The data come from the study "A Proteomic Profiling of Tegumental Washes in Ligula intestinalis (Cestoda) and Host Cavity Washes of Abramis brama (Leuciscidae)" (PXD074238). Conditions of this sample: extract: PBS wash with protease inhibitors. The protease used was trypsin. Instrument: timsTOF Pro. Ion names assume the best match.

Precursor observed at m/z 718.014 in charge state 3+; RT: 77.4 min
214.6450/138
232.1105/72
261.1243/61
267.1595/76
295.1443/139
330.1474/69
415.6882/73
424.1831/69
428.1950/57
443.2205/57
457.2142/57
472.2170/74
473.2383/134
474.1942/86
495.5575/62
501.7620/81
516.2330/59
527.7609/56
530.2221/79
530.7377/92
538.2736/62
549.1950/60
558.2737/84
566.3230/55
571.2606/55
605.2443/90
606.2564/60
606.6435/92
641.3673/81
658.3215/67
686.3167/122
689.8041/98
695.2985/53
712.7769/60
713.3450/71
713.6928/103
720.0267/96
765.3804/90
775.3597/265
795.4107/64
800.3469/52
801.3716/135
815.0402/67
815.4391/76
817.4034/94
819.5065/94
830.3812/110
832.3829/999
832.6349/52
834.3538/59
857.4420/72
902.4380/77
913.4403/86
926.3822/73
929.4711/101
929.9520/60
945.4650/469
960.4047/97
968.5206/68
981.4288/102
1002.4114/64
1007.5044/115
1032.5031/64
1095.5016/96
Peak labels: y5 = 605.2443, y7 +GL = 775.3597, y8 +G = 832.3829, y9 +I = 945.4650, y9²⁺ = 473.2383, y16²⁺ = 929.4711, b2 +FF = 295.1443, b6 = 817.4034, y4-H2O = 472.2170, internal FPYY = 571.2606, internal PYYVY = 686.3167
First choice: FFPYYVYNIIGGLDEEGR, probability 90%
Elemental formula: C103H142N22O29
Share of listed intensity explained: 38%
Bond coverage: 6 of 17
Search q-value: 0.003
Precursor neutral mass: 2151.020 Da
Residues whose order the peaks leave open: P3-V6, Y7-I9, G12-L13, D14-R18